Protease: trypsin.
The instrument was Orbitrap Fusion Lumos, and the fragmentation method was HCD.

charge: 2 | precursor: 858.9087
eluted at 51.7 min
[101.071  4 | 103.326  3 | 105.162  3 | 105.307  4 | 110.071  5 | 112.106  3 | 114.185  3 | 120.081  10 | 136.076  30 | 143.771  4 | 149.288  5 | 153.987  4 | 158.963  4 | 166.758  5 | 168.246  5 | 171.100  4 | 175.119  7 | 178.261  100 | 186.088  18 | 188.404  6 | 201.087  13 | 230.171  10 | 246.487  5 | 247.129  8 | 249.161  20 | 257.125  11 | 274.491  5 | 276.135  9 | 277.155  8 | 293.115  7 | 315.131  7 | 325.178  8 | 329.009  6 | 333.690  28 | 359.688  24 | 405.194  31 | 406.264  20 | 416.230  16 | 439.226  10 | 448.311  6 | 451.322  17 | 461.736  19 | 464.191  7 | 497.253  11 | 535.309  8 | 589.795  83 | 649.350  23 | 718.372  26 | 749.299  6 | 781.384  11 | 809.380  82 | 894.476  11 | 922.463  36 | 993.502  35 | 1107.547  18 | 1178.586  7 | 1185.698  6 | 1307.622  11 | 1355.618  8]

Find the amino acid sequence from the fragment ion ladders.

The neutral mass is 1715.803 Da for the 2+ precursor at m/z 858.9087.

b ladder as read from the N-terminus, with a proton (1.007) as the base:
b1 406.264: +405.257 = T with the terminal +304.21
b2 535.309: +129.045 = E
b3 649.350: +114.041 = N
b4 809.380: +160.030 = C(+57.02)
b5 922.463: +113.083 = L/I
b6 993.502: +71.039 = A
b7 1107.547: +114.045 = N
b8 1178.586: +71.039 = A
b9 1307.622: +129.036 = E
MH+ less water exceeds the last b ion by 391.18, corresponding to an unread stretch

Partial sequence: (tmtpro)-TENC(cam)LANAE<gap 391.18>. Any L could be I.

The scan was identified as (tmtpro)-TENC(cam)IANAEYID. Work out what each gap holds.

391.18 = YID (calculated 391.174)
Its calculated mass is 1715.800 Da, and the precursor gives 1715.803.

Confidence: 99%
Peak annotations:
136.076,Y immonium
247.129,y2
257.125,internal ANA
315.131,internal NAE
406.264,b1
535.309,b2
649.350,b3
781.384,a4
809.380,b4
894.476,a5
922.463,b5
993.502,b6
1107.547,b7
1178.586,b8
1307.622,b9